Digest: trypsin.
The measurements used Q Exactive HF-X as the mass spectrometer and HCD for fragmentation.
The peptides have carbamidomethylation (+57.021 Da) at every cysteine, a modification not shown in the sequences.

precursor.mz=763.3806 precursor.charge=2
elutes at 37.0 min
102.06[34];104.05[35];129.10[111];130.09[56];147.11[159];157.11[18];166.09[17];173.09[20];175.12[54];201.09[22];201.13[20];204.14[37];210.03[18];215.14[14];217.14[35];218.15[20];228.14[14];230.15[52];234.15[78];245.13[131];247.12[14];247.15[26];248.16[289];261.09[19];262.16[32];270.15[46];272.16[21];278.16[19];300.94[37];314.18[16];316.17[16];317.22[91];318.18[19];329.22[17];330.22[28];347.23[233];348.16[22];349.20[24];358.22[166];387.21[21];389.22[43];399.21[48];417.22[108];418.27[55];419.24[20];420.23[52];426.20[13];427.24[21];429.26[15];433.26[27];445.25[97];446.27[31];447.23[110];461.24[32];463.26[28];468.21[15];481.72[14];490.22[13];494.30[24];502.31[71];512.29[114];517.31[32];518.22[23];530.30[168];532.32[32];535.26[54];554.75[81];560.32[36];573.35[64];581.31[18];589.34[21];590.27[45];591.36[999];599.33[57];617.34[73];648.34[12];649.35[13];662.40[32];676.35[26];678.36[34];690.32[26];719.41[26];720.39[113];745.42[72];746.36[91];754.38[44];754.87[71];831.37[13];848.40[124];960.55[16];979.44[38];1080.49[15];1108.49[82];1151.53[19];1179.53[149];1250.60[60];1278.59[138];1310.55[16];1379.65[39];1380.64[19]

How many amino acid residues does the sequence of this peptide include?
A total of 13 residues.

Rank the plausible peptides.
1) RYLNEGDMEAVTK (99%)

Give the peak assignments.
102.06 is imm. E, 104.05 is imm. M, 129.10 is y1-H2O, 130.09 is y1-NH3, 147.11 is y1, 230.15 is y2-H2O, 248.16 is y2, 272.16 is int AVT, 329.22 is y3-H2O, 347.23 is y3, 418.27 is y4, 433.26 is b3, 481.72 is b8-NH3++, 490.22 is b8++, 554.75 is b9++, 590.27 is b10++, 676.35 is b5, 678.36 is y6, 690.32 is b12++, 754.38 is p-H2O++, 754.87 is p-NH3++, 831.37 is b7-NH3, 848.40 is b7, 979.44 is b8, 1080.49 is a9, 1108.49 is b9, 1151.53 is a10, 1179.53 is b10, 1250.60 is a11, 1278.59 is b11, 1379.65 is b12

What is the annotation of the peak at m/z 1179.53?
The m/z 1179.53 peak is b10, meaning the first 10 residues (RYLNEGDMEA), charge 1+.

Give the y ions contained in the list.
y1, y2, y3, y4 and y6.

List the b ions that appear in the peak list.
b3, b5, b7, b8, b9, b10, b11 and b12.

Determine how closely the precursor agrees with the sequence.
Calculation gives m/z 763.3694, hence an error of +14.7 ppm.